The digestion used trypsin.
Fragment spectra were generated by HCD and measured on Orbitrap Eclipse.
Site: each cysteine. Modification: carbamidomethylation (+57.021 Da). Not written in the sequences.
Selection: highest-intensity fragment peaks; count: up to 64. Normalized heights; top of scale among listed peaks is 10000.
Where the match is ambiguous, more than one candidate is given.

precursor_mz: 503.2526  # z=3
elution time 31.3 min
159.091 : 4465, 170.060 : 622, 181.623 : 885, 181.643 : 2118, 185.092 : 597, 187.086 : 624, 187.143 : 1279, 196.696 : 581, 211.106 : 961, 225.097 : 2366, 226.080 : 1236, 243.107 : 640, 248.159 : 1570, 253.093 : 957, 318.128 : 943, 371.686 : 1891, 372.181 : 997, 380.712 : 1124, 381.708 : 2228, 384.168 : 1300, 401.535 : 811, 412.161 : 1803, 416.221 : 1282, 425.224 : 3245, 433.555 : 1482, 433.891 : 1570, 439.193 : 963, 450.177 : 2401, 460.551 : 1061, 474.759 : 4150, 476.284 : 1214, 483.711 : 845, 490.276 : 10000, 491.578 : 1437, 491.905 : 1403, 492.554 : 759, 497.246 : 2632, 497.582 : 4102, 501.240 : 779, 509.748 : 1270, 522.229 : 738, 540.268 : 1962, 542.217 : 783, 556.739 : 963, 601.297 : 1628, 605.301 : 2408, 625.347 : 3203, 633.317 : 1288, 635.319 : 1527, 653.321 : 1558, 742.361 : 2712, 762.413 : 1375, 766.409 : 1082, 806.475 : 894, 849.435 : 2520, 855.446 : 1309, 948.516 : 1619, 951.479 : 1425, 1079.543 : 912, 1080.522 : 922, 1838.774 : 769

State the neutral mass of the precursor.
(m/z − 1.00728) × 3 = 1506.736 Da.

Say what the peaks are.
immonium W 159.091
b_2-H2O 225.097
b_2-NH3 226.080
b_2 243.107
y_2 248.159
y_6++ 381.708
b_3-NH3 412.161
y_7-H2O++ 416.221
y_7++ 425.224
y_8++ 474.759
b_8-H2O++ 483.711
p-H2O+++ 497.246
p-H2O+++ M+1 497.582
y_9++ 540.268
b_4-H2O 542.217
y_5 625.347
y_10++ 633.317
y_6 762.413
y_7 849.435
y_8 948.516
y_9 1079.543

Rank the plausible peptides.
1. QNWMVSHTYLTK [90%]

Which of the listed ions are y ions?
y2, y5, y6, y7, y8, y9 and y10.

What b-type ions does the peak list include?
b2.

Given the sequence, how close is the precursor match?
Taking 503.2503 as the calculated m/z, the error equals +4.7 ppm.